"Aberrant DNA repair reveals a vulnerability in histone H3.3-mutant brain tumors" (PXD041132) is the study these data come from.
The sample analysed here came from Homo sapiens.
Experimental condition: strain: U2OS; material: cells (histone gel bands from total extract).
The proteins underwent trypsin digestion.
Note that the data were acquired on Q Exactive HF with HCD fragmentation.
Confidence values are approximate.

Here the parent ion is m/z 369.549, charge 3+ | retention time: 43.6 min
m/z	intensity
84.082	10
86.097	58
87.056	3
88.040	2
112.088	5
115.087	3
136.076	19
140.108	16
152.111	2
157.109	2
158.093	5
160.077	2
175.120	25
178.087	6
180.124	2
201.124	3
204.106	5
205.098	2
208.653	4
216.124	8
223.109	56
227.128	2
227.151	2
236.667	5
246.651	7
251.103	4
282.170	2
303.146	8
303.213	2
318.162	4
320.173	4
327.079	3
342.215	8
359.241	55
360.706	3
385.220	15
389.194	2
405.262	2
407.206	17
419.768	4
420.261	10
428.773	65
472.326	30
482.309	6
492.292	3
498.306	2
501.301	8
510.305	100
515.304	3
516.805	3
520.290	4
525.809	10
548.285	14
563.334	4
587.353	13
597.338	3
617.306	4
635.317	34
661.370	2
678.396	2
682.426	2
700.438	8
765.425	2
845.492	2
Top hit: SYRLDIK[+56.0262]R
Assignment confidence: 0.90
Close rivals: none in contention
Elemental formula: C49H83N15O14; Backbone bonds with an ion: 7 of 7; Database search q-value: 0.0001; Stretches of unproven order: none
Labelled peaks:
86.097 → L/I immonium
88.040 → D immonium
112.088 → R-NH3 immonium
136.076 → Y immonium
157.109 → y1-H2O
158.093 → y1-NH3
175.120 → y1
180.124 → y2^2+
204.106 → b3^2+
223.109 → a2
236.667 → y3^2+
251.103 → b2
318.162 → b5^2+
320.173 → internal YR
342.215 → y2-NH3
359.241 → y2
385.220 → internal RLD
389.194 → b3-H2O
407.206 → b3
419.768 → y6-H2O^2+
420.261 → y6-NH3^2+
428.773 → y6^2+
472.326 → y3
492.292 → a4
498.306 → internal RLDI
501.301 → y7-H2O^2+
510.305 → y7^2+
520.290 → b4
548.285 → internal YRLD
587.353 → y4
617.306 → b5-H2O
635.317 → b5
682.426 → y5-H2O
700.438 → y5